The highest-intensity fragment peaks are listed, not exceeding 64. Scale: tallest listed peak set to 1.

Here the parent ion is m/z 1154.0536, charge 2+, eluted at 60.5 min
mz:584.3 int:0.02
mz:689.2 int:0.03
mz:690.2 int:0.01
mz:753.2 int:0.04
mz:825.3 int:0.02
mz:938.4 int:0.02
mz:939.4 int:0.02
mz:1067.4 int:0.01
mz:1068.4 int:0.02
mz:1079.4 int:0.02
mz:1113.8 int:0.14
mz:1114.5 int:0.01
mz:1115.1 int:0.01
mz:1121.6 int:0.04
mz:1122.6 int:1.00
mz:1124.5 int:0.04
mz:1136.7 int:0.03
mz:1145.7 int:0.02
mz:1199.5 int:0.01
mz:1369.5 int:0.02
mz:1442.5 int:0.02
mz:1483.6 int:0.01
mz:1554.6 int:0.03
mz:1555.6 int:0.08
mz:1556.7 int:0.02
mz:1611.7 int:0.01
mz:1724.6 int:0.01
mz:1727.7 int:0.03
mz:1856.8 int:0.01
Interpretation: (+304.21)-M(+15.99)EGDLNEMEIQLSHANR, probability 90%
Chemical formula: C88[13C]7H156N26[15N]2O34S2; Theoretical neutral mass: 2306.0956 Da; Precursor error: -1.3 ppm; Intensity explained: 7%; Bond coverage: 4 of 16
Fragment annotation:
- 584.3: y5
- 753.2: b4
- 825.3: y7
- 1369.5: b9
- 1554.6: y13

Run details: The origin of the sample is Homo sapiens. Proteins were digested with trypsin. The instrument in this experiment was Orbitrap Fusion Lumos; ions were fragmented by CID. Fragment masses are of low resolution, good to about 0.5 m/z.